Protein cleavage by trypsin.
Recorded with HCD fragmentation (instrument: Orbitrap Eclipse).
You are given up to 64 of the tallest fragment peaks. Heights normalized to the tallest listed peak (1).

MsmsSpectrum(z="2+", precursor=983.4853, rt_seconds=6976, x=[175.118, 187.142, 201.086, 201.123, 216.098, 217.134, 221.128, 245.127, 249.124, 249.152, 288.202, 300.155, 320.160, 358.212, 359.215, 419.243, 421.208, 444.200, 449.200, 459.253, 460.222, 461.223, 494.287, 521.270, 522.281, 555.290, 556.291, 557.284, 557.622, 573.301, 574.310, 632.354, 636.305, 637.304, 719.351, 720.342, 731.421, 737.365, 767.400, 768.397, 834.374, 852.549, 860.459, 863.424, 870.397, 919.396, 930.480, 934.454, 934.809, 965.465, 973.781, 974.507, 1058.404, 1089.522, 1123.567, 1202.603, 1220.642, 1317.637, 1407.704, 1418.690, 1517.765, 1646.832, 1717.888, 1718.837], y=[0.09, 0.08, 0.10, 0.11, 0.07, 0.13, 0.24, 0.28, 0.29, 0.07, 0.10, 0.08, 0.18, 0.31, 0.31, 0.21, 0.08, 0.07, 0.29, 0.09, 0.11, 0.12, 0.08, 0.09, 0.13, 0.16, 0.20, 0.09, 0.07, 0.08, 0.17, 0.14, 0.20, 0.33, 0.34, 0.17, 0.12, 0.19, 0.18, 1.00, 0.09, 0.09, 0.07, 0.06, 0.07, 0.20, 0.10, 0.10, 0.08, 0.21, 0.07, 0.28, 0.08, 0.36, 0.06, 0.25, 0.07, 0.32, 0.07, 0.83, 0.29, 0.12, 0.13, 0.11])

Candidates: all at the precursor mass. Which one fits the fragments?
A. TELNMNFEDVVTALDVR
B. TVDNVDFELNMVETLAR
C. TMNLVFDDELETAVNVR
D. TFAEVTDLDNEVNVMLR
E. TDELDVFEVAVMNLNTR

Answer: D, TFAEVTDLDNEVNVMLR. The number of matched b and y ions is 1 for A, 3 for B, 3 for C, 16 for D and 1 for E.

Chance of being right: 0.99
Fragment annotation:
175.118	y1
288.202	y2
419.243	y3
632.354	y5
731.421	y6
860.459	y7
974.507	y8
1089.522	y9
1202.603	y10
1317.637	y11
1418.690	y12
1517.765	y13
1646.832	y14
249.124	b2
320.160	b3
449.200	b4
221.128	a2
421.208	a4
300.155	internal-AEV